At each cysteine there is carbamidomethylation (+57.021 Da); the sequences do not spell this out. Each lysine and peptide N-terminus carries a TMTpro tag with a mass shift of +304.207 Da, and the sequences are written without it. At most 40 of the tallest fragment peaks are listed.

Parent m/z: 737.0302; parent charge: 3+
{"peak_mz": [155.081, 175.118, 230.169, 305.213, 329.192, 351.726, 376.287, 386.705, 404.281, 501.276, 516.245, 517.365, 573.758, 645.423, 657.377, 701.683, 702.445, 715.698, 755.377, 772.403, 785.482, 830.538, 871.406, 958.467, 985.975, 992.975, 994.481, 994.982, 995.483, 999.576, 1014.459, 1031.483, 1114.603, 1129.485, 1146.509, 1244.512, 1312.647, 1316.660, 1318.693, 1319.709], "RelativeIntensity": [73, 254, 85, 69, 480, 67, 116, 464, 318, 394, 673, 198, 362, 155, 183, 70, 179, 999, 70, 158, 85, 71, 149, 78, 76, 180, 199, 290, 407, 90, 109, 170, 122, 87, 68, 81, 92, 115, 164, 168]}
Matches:
1) VLQGM[Oxidation]VDDGSDDRPAGTR (99%)
Modifications: oxidation on M5
Calculated mass: 2208.0765 Da
Precursor error: -3.5 ppm
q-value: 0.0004
Source protein: PDZ and LIM domain protein 3 (PDLIM3, Q53GG5)
Location: 255-272
Species: Homo sapiens
Order taken from the database: M5-D7, G9-D11, P14-T17
Peak labels: 175.118: y1; 305.213: tag ion; 329.192: y6²⁺; 376.287: a1; 386.705: y7²⁺; 404.281: b1; 501.276: y5; 516.245: y10²⁺; 517.365: b2; 573.758: y11²⁺; 645.423: b3; 657.377: y6; 702.445: b4; 715.698: prec-CH4SO³⁺; 755.377: y7-NH3; 772.403: y7; 785.482: b5-CH4SO; 999.576: b7-CH4SO; 1014.459: y10-NH3; 1031.483: y10; 1114.603: b8-CH4SO; 1129.485: y11-NH3; 1146.509: y11; 1244.512: y12-NH3

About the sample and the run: This sample is of Homo sapiens origin. Peptides were generated by digestion with trypsin. Peptides were fragmented with HCD and the spectra were recorded on Orbitrap Exploris 480.